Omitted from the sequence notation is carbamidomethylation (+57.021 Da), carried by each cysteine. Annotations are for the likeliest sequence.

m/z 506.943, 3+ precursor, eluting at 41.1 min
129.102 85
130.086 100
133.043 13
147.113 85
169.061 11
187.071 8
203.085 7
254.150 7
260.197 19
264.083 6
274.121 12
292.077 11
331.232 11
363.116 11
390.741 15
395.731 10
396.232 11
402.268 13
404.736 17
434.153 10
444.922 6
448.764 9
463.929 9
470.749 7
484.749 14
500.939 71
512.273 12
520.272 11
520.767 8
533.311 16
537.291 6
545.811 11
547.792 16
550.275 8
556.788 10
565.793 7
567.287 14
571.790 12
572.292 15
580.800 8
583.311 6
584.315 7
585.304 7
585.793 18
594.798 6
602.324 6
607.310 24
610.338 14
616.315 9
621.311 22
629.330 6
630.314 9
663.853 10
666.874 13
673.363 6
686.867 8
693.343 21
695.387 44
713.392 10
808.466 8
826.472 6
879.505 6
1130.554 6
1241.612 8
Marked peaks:
147.11: y1
260.20: y2
331.23: y3
402.27: y4
533.31: y5
693.34: y6
545.81: y9^2
610.34: y10^2
666.87: y11^2
444.92: y11^3
695.39: y12^2
463.93: y12^3
187.07: b2
585.30: b5
713.39: b6
826.47: b7
594.80: b10^2
630.31: b11^2
686.87: b12^2
129.10: y1-H2O
130.09: y1-NH3
537.29: y9-NH3^2
169.06: b2-H2O
567.29: b5-H2O
808.47: b7-H2O
404.74: b7-H2O^2
484.75: b8-H2O^2
550.28: b9-H2O^2
585.79: b10-H2O^2
1241.61: b11-H2O
621.31: b11-H2O^2
500.94: precursor-H2O^3
203.09: internal-MA
264.08: internal-CM-CO
274.12: internal-LC
292.08: internal-CM
363.12: internal-CMA
434.15: internal-CMAA
133.04: immonium C(cam)
Top candidate: EGLERKLCMAALK 99%
Modified residues: only the fixed ones
Chemical formula: C64H115N19O19S2
Theoretical neutral mass: 1517.8058 Da
Protein's organism: Homo sapiens

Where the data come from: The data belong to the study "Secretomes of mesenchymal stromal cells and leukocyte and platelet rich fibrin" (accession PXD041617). The biological material was derived from Homo sapiens. Recorded for this sample: material: L-PRF conditioned medium; extract: conditioned medium, 3 kDa ultrafiltration. The digesting enzyme was trypsin. Precursors were fragmented using HCD; instrument: LTQ Orbitrap Elite.